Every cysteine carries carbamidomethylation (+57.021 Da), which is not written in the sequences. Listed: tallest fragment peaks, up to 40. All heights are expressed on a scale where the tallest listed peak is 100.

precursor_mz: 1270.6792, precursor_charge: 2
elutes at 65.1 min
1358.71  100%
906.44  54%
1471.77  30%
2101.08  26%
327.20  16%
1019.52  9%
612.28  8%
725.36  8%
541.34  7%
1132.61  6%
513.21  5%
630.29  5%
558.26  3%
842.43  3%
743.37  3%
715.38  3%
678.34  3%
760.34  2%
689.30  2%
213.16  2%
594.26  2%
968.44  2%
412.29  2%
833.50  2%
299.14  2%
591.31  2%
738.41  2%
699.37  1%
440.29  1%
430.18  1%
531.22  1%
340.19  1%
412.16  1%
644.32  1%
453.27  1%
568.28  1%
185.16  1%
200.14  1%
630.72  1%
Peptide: VINIPNSMTVLPELLPMSIEMAK
Match confidence: 0.99
PTMs: none | Molecular formula: C113H194N26O33S3 | Monoisotopic mass: 2539.3464 Da | Error: -1.0 ppm | Explained intensity: 84% | Residues the ladder does not order: V1-I2, P5-S7, M8-V10, P12-E13, P16-M17, I19-K23
Matched peaks: 591.31 -> y5, 678.34 -> y6, 906.44 -> y8, 1019.52 -> y9, 1132.61 -> y10, 1358.71 -> y12, 1471.77 -> y13, 2101.08 -> y19, 213.16 -> b2, 327.20 -> b3, 440.29 -> b4, 738.41 -> b7, 200.14 -> y2-H2O, 185.16 -> a2, 412.29 -> a4, 299.14 -> int PNS, 340.19 -> int LPE, 430.18 -> int PNSM, 453.27 -> int LPEL, 531.22 -> int PNSMT, 558.26 -> int PMSIE, 630.29 -> int PNSMTV, 689.30 -> int PMSIEM

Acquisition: Source species: Polytomella sp. SAG 198.80. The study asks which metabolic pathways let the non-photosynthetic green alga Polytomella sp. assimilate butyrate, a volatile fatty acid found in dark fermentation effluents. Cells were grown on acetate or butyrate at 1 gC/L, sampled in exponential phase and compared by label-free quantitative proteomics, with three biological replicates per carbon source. Recorded for this sample: strain: SAG 198.80; material: cells; medium: HBP medium with butyrate (1 gC/L); time: exponential growth phase. Enzymatic digestion was performed using trypsin. Run on Q Exactive HF.